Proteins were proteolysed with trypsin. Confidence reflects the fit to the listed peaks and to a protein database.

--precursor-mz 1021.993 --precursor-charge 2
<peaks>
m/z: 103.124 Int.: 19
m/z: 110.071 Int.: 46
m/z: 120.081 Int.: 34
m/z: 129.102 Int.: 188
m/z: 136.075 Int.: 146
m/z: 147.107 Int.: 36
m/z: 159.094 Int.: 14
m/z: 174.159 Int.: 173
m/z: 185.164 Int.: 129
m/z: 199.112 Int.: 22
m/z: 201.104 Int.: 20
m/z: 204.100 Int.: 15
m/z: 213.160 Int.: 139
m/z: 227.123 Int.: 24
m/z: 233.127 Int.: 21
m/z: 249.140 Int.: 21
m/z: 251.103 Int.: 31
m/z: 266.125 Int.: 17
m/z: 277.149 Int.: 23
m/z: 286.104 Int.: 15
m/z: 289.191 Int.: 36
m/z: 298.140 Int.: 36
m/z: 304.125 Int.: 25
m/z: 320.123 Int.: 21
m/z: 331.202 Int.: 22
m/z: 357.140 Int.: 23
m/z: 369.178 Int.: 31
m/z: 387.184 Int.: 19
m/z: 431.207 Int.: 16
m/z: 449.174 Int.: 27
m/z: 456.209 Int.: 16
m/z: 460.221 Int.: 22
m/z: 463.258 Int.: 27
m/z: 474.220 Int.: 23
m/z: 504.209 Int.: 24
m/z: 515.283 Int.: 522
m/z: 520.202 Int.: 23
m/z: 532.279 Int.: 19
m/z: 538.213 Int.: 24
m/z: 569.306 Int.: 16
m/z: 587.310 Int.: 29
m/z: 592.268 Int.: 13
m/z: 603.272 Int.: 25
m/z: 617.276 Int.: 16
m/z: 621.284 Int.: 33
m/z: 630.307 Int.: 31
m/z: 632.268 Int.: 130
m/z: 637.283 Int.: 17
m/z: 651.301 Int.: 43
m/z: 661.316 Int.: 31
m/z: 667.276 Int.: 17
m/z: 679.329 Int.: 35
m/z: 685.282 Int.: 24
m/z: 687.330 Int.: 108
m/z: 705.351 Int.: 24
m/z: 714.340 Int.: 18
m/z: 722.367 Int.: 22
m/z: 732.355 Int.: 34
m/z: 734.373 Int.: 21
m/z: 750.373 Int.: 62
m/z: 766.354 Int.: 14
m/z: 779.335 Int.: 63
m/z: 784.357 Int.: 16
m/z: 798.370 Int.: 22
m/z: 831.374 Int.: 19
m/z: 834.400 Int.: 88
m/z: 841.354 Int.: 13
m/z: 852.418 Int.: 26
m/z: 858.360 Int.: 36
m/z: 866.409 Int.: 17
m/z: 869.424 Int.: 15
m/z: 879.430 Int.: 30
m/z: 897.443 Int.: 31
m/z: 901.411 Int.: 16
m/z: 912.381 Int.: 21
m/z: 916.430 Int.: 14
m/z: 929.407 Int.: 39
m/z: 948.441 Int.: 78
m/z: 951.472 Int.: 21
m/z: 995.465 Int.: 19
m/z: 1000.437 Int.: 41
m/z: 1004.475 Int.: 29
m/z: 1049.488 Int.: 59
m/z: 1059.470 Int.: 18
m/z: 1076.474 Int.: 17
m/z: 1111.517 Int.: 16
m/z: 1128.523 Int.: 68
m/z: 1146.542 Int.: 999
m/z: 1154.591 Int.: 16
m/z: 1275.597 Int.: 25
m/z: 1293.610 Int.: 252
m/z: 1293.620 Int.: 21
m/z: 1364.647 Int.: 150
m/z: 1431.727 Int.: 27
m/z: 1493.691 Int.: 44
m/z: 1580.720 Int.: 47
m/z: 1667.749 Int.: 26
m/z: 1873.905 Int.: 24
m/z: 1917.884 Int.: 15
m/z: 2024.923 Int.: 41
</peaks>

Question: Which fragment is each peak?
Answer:
- 289.191: y3 +AAK
- 515.283: y5 +PE
- 630.307: y6 +D
- 687.330: y7 +G
- 834.400: y8 +F
- 948.441: y9 +N
- 1049.488: y10 +T
- 1146.542: y11 +P
- 1293.610: y12 +F
- 1364.647: y13 +A
- 1493.691: y14 +E
- 1580.720: y15 +S
- 1667.749: y16 +S
- 213.160: b2 +VL
- 463.258: b4 +YS
- 679.329: b6 +SE
- 750.373: b7 +A
- 129.102: y1-H2O
- 1128.523: y11-H2O
- 1275.597: y12-H2O
- 532.279: b5-H2O
- 661.316: b6-H2O
- 732.355: b7-H2O
- 879.430: b8-H2O
- 185.164: a2
- 722.367: a7
- 251.103: internal YS
- 298.140: internal PEA
- 320.123: internal FGD
- 369.178: internal PEAA
- 460.221: internal FPTN
- 632.268: internal PTNFGD
- 120.081: imm F
- 136.075: imm Y

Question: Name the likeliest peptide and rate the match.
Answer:
#1 VLYSSEAFPTNFGDPEAAK | 99%

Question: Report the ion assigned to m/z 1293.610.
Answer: What appears at m/z 1293.610 is y12, namely the last 12 residues (FPTNFGDPEAAK), charge 1+.